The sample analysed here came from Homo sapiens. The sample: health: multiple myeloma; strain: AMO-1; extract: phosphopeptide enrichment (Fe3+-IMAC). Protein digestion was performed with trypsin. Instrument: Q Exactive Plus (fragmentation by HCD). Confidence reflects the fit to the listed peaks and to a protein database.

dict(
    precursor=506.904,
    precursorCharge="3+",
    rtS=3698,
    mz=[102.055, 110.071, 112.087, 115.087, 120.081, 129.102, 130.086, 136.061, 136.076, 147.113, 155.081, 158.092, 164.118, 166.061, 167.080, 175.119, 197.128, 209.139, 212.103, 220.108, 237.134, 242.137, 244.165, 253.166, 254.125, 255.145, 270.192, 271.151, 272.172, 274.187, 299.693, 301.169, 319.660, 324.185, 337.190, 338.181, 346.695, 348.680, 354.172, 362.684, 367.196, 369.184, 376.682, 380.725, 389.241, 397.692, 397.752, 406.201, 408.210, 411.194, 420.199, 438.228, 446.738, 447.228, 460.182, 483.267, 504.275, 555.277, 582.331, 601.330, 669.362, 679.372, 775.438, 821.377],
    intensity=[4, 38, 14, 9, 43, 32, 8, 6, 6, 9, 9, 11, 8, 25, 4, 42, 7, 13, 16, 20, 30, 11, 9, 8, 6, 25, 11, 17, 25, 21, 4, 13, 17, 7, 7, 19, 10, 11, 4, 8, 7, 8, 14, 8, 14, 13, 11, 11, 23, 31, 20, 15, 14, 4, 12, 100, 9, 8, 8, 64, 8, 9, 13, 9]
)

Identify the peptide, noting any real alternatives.
NRHFT(+79.97)NSVPNPR (secure)

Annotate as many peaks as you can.
110.071  Imm-H
112.087  Imm-R-NH3
120.081  Imm-F
158.092  y1-NH3
175.119  y1
197.128  VP internal
212.103  PN internal
242.137  y4 2+
254.125  b2-NH3
255.145  y2-NH3
271.151  b2
272.172  y2
319.660  b5-H3PO4 2+
369.184  y3-NH3
376.682  b6-H3PO4 2+
408.210  b3
420.199  b7-H3PO4 2+
460.182  b7-H2O 2+
483.267  y4
555.277  b4
582.331  y5
669.362  y6

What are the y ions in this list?
y1, y2, y4, y5 and y6.

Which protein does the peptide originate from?
Charged multivesicular body protein 7 (CHMP7, Q8WUX9), residues 404 to 415.

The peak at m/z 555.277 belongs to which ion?
The peak at m/z 555.277 is b4: the first 4 residues (NRHF), charge 1+.

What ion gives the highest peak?
The peak at m/z 483.267 is assigned to y4, which represents the last 4 residues (PNPR), charge 1+.